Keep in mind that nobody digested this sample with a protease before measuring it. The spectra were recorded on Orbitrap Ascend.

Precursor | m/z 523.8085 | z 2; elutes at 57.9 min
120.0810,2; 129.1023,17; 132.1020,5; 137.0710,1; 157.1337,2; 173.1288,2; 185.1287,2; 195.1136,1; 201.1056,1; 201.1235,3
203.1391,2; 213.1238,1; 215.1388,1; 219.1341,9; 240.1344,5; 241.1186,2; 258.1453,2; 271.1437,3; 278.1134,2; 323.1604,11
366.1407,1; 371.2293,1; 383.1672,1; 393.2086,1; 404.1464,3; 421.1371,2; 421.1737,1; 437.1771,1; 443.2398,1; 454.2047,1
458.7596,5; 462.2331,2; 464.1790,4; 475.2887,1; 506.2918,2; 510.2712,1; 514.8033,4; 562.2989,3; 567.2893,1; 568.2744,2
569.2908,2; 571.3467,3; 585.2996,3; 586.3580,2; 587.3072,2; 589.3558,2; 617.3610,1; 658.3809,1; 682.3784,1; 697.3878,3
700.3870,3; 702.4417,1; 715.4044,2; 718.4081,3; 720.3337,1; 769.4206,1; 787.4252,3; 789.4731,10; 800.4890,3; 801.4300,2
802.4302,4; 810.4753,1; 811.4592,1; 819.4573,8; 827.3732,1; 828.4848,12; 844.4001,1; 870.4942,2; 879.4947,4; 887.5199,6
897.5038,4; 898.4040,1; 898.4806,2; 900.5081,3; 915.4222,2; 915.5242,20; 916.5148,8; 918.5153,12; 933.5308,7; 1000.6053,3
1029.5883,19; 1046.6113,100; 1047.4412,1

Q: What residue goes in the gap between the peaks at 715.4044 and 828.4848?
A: Peak-to-peak difference 113.0804; matches leucine or isoleucine (L/I), residue mass 113.0841.

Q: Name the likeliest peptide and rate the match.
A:
1) KESLKELSL | 0.99

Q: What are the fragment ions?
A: y1 132.1020, y2 219.1341, y5 589.3558, y6 702.4417, y7 789.4731, y8 918.5153, b2 258.1453, b5 586.3580, b6 715.4044, b7 828.4848, b8 915.5242, y2-H2O 201.1235, y5-H2O 571.3467, y8-H2O 900.5081, b2-H2O 240.1344, b2-NH3 241.1186, b6-H2O 697.3878, b7-H2O 810.4753, b7-NH3 811.4592, b8-H2O 897.5038, a7 800.4890, a8 887.5199, parent-H2O++ 514.8033, parent 1046.6113, internal LKE 371.2293
Likely interfering peptide: MPTTERVTL [z=2] - y5 617.3610, y6 718.4081, y7 819.4573, y8 916.5148